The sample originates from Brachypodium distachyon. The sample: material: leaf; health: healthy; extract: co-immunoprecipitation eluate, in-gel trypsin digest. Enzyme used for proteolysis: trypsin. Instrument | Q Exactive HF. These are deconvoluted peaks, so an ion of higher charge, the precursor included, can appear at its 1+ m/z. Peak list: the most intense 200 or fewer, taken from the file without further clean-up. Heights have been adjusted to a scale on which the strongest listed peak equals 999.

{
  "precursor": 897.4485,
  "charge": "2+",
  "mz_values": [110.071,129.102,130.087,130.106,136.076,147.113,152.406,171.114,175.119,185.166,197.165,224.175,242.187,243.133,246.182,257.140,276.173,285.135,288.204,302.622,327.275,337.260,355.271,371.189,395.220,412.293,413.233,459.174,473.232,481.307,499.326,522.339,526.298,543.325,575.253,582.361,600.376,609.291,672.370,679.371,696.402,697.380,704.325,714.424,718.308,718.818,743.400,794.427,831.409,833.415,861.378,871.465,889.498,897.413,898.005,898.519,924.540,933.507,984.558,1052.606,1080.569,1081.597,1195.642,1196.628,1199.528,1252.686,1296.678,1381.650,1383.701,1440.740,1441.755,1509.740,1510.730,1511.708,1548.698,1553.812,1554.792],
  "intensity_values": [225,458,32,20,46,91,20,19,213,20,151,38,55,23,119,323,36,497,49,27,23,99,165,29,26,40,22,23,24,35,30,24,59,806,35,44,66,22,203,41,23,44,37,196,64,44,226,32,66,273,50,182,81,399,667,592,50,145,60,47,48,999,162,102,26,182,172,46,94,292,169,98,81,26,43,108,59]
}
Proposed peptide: HFKGEDFPAENYIVK (99%)
Formula: C84H120N20O24 | Calculated monoisotopic mass: 1792.8784 Da | Mass error: +2.2 ppm | Bonds covered: 8 of 14 | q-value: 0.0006 | Protein match: Formate dehydrogenase, mitochondrial (LOC100830190, I1GYL4) | Residues the ladder does not order: H1-F2, G4-D6, P8-N11
Fragment ions: b2 (285.135), y1-H2O (129.102), a2 (257.140), immonium H (110.071), y8 (933.507), y2 (246.182), y13 (1509.740), y1 (147.113), y13 isotope (1510.730), b12^2 (718.308), b7 (861.378), y9 (1080.569), y12 (1381.650), immonium Y (136.076), b13 (1548.698), y1-NH3 (130.087), b3-H2O (395.220), y4 (522.339), b3 (413.233), y1-H2O isotope (130.106)